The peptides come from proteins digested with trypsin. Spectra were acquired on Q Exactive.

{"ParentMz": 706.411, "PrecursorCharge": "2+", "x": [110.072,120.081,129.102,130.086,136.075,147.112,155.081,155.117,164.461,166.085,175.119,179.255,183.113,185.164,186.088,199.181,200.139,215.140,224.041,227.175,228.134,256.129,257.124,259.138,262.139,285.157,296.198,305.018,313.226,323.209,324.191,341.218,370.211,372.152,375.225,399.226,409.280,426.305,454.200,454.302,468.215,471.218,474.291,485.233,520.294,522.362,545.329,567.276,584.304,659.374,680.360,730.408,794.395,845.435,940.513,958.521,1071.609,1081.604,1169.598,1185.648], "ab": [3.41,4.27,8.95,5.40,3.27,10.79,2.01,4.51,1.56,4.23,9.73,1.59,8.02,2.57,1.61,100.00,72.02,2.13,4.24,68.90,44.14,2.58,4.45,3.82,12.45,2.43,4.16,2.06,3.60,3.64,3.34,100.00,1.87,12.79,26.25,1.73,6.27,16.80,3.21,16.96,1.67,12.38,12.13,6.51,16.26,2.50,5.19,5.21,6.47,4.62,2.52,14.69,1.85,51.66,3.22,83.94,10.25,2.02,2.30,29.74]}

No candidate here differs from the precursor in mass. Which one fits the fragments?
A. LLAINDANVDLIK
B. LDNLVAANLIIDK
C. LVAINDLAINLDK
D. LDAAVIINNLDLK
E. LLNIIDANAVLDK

E

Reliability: 0.99
Fragment annotation:
129.102,y1-H2O
130.086,y1-NH3
147.112,y1
186.088,int(AN)
199.181,a2
200.139,int(LN-CO)
227.175,b2
228.134,int(LN)
257.124,int(ANA)
262.139,y2
285.157,int(NAV)
313.226,a3
323.209,b3-H2O
324.191,b3-NH3
341.218,b3
372.152,int(DANA)
375.225,y3
399.226,int(AVLD)
426.305,a4
454.302,b4
474.291,y4
545.329,y5
659.374,y6
730.408,y7
845.435,y8
940.513,y9-H2O
958.521,y9
1071.609,y10
1185.648,y11